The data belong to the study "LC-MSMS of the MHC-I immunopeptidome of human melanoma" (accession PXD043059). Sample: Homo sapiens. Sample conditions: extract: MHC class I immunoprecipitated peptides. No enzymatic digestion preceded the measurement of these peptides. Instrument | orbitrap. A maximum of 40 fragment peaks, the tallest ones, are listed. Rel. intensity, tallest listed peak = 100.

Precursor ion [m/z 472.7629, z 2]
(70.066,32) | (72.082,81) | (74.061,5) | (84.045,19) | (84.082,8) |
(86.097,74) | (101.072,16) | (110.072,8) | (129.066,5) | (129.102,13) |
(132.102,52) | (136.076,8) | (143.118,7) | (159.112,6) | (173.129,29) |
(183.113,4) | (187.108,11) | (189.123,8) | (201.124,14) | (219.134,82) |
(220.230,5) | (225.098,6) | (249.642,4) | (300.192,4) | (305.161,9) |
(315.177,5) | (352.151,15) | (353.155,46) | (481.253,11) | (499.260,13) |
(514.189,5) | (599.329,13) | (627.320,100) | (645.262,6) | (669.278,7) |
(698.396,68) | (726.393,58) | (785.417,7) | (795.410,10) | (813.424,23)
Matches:
* SRAPSQVSI - confident
Modifications: none; Molecular formula: C39H69N13O14; Calculated monoisotopic mass: 943.5087 Da; Intensity explained: 78%; Bonds covered: 5 of 8; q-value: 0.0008
Explained peaks: 70.066 (immonium P), 72.082 (immonium V), 84.045 (immonium Q-NH3), 86.097 (immonium L/I), 101.072 (immonium Q), 132.102 (y1), 159.112 (internal-VS-CO), 187.108 (internal-VS), 201.124 (y2-H2O), 219.134 (y2), 300.192 (y3-H2O), 305.161 (b6-H2O(2+)), 315.177 (b3), 481.253 (b5-H2O), 499.260 (b5), 599.329 (a6), 627.320 (b6), 698.396 (a7), 726.393 (b7), 795.410 (b8-H2O), 813.424 (b8)